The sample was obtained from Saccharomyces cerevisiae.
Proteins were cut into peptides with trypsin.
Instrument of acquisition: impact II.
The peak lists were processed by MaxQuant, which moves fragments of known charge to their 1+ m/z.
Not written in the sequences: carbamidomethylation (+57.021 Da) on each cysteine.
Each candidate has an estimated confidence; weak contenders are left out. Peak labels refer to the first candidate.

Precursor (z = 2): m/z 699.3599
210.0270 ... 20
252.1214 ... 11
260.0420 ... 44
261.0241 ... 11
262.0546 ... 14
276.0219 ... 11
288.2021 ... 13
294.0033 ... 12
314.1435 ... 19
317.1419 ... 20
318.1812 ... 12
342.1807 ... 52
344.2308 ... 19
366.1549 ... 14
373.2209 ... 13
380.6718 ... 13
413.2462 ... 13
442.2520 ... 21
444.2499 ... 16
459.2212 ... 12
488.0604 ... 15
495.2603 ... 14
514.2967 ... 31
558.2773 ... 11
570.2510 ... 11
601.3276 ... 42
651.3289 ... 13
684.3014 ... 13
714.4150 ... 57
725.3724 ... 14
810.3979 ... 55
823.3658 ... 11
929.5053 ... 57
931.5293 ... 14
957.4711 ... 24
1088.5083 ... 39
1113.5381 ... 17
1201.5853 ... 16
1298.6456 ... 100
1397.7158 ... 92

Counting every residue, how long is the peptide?
12 residues.

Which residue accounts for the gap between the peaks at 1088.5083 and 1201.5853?
The difference is 113.0770, which corresponds to leucine or isoleucine (L/I), residue mass 113.0841.

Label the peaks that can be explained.
495.2603	y4
810.3979	y7 +TVD
957.4711	y8 +F
1088.5083	y9 +M
1201.5853	y10 +I
1298.6456	y11 +P
1397.7158	precursor

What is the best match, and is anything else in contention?
VPIMFTVDNFSK
Confidence: 99%